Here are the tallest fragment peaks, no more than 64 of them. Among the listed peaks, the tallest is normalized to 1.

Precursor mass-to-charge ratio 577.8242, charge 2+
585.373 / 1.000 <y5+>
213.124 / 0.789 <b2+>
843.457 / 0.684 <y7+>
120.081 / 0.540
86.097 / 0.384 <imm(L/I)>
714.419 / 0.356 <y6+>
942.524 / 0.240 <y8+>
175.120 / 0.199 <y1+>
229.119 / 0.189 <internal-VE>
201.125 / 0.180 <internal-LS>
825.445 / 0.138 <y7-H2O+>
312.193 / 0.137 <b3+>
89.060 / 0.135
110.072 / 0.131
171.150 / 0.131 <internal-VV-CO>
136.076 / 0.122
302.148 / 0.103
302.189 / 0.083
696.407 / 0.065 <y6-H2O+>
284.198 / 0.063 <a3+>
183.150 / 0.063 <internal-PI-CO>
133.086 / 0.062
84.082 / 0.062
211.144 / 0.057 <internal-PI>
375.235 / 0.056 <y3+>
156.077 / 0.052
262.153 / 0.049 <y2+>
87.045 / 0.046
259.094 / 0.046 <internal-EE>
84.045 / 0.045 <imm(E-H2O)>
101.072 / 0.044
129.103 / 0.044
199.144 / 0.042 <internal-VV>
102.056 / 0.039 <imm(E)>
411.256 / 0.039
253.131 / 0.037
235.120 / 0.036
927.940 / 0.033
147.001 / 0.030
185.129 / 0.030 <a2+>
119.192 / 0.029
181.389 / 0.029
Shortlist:
1) (ac)-AVVEEPILSR, probability 0.99
Mods: acetylation on the N-terminus
Calculated monoisotopic mass: 1153.6343 Da
Error: -0.4 ppm
Explained intensity: 75%
Cleavages seen: 7 of 9

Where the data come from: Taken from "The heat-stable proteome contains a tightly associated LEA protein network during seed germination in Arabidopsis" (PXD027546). Sample organism: Arabidopsis thaliana. Experimental condition: strain: Col-0; genotype: wild type; extract: heat-stable protein fraction. Proteins were proteolysed with trypsin. The measurements used Q Exactive HF as the mass spectrometer and HCD for fragmentation.